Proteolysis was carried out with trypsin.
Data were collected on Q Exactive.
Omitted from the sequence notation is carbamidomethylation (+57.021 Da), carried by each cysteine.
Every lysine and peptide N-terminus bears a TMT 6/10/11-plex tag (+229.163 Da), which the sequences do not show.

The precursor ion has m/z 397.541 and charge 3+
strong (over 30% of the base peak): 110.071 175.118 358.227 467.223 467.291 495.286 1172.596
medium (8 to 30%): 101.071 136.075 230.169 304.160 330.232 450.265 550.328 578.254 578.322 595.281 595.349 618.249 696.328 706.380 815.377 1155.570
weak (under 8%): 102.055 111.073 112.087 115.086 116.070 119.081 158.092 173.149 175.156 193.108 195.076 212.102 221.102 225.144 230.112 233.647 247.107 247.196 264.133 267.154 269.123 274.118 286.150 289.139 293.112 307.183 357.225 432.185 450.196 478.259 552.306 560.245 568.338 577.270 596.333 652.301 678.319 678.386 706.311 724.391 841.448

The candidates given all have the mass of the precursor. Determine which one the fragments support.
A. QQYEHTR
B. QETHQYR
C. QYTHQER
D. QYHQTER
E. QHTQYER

Which one? E, QHTQYER. The b and y ions that match come to 2 for A, 2 for B, 3 for C, 3 for D and 9 for E.

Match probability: 0.99
Assigned peaks: 467.291 a2; 110.071 imm(H); 358.227 b1; 175.118 y1; 495.286 b2; 467.223 y3; 330.232 a1; 595.281 y4; 578.322 b3-H2O; 578.254 y4-NH3; 696.328 y5; 230.169 cleaved tag; 136.075 imm(Y); 706.380 b4-H2O; 304.160 y2; 815.377 y6-H2O; 101.071 imm(Q); 568.338 a3; 158.092 y1-NH3; 230.112 int(TQ); 577.270 y4-H2O; 112.087 imm(R-NH3); 102.055 imm(E); 450.196 y3-NH3; 293.112 int(YE); 478.259 b2-NH3; 724.391 b4; 286.150 y2-H2O; 678.319 y5-H2O; 111.073 imm(H) 13C; 289.139 y4-H2O^2; 596.333 b3; 212.102 int(TQ-H2O)